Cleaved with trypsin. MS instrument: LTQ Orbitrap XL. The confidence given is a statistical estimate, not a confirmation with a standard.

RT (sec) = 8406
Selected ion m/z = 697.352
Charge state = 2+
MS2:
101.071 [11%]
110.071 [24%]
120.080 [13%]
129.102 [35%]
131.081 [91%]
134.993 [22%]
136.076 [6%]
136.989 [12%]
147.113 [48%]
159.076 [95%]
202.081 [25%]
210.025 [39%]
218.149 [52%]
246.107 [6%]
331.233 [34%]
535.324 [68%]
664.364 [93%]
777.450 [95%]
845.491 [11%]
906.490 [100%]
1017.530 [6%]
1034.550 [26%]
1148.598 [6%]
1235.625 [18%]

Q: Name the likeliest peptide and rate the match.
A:
1) SASNQEIEGFLAK: 99%

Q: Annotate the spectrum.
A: 147.113 y1 | 218.149 y2 | 331.233 y3 | 535.324 y5 | 664.364 y6 | 777.450 y7 | 906.490 y8 | 1034.550 y9 | 1148.598 y10 | 1235.625 y11 | 159.076 b2 | 246.107 b3 | 129.102 y1-H2O | 1017.530 y9-NH3 | 131.081 a2 | 202.081 int(SN) | 101.071 Q immonium | 120.080 F immonium

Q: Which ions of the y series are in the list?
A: y1, y2, y3, y5, y6, y7, y8, y9, y10 and y11.

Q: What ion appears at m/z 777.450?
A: m/z 777.450 corresponds to y7, i.e. the last 7 residues (IEGFLAK), charge 1+.

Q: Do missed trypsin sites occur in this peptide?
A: Zero missed sites.